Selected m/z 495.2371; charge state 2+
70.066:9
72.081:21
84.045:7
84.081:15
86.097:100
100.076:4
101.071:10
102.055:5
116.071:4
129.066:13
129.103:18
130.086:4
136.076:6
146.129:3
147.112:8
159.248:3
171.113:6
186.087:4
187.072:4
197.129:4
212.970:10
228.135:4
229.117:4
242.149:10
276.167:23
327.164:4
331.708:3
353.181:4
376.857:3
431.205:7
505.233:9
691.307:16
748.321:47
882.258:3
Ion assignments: 84.045 = imm E-H2O; 86.097 = imm L/I; 101.071 = a2; 102.055 = imm E; 129.066 = b2; 171.113 = int(LG); 187.072 = int(GE); 228.135 = int(LGG); 242.149 = b3; 276.167 = y2; 431.205 = y8++; 505.233 = y4; 691.307 = y6; 748.321 = y7
Shortlist: {"GALGGENDTR": "99%"}
Modified residues: none
Cleavages seen: 5 of 9
Protein: Acyl-CoA-binding domain-containing protein 4 (ACBD4, Q2KHT9)
Protein's organism: Bos taurus

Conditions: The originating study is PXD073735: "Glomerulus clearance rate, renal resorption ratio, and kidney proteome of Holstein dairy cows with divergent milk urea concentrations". The sample material stems from Bos taurus. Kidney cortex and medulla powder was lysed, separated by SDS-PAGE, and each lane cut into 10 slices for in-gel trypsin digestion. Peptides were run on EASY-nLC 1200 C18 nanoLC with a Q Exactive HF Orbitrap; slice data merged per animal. Sample conditions: strain: German Holstein; material: kidney cortex and medulla; medium: total mixed ration, 15% crude protein. Digestion enzyme: trypsin. Tandem mass spectra were obtained on Q Exactive HF.